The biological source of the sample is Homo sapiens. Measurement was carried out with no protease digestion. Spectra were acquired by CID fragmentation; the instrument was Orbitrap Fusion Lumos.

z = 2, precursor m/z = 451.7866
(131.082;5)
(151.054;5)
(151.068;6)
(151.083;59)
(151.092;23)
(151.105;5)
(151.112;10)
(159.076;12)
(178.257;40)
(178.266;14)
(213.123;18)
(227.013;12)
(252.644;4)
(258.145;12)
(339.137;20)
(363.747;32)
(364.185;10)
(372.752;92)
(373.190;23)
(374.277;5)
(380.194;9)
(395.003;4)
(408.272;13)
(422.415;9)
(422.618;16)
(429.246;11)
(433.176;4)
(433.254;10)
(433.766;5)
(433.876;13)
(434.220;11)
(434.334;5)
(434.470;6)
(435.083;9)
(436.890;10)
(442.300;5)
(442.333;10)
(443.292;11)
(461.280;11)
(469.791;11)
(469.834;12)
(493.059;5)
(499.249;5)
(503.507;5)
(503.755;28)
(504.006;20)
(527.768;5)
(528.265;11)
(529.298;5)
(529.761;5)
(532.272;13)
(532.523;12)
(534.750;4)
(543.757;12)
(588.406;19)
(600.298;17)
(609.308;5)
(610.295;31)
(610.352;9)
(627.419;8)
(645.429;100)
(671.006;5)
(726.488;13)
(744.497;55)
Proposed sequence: SAVGTIVKK
Assignment confidence: 0.99
Elemental formula: C40H75N11O12
Precursor error: -1.1 ppm
Intensity explained: 39%
Bond coverage: 5 of 8
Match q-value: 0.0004
Species: Homo sapiens
Residues whose order the peaks leave open: T5-I6, V7-K9
Matched peaks: 374.28 is y3 | 588.41 is y5 | 645.43 is y6 | 744.50 is y7 | 372.75 is y7++ | 408.27 is y8++ | 159.08 is b2 | 258.15 is b3 | 529.30 is b6 | 627.42 is y6-H2O | 726.49 is y7-H2O | 363.75 is y7-H2O++ | 610.35 is b7-H2O | 131.08 is a2 | 442.30 is internal TIVK